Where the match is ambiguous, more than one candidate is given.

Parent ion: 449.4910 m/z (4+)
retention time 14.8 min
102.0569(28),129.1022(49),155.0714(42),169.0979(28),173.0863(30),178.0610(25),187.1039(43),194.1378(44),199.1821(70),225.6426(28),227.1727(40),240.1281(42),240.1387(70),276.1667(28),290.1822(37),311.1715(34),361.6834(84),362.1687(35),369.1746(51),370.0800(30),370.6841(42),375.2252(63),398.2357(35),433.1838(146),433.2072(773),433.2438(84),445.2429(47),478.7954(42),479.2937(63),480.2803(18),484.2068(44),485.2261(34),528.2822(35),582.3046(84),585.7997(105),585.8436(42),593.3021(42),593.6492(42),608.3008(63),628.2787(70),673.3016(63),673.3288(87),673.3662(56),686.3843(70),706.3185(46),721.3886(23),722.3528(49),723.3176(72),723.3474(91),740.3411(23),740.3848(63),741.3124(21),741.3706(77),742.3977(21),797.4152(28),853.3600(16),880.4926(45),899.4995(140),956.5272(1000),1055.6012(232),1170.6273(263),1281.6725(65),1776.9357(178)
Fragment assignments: 276.1667 -> y2, 686.3843 -> y6, 899.4995 -> y8, 956.5272 -> y9, 1055.6012 -> y10, 1170.6273 -> y11, 370.6841 -> b7²⁺, 1281.6725 -> y12-H2O, 240.1387 -> b2-NH3, 169.0979 -> b3-NH3²⁺, 608.3008 -> b6-NH3, 722.3528 -> b7-H2O, 361.6834 -> b7-H2O²⁺, 362.1687 -> b7-NH3²⁺, 445.2429 -> precursor-NH3⁴⁺, 369.1746 -> PAAE internal, 484.2068 -> PAAED internal
Likeliest peptide: QKPAAEDVGGRPVDVTR
Match probability: 90%
Modified residues: none | Molecular formula: C75H127N25O26 | Monoisotopic mass: 1793.9384 Da | Share of listed intensity explained: 42% | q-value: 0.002 | Protein match: Calpain family cysteine protease (T265_14214, A0A074ZHY8) | Precursor neutral mass: 1793.935 Da | Stretches of unproven order: Q1-E6, G10-R11, P12-V15, T16-R17

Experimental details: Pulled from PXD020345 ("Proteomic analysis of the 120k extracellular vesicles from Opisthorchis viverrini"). Origin (species): Opisthorchis viverrini. Enzymatic digestion was performed using trypsin. Which instrument? TripleTOF 6600.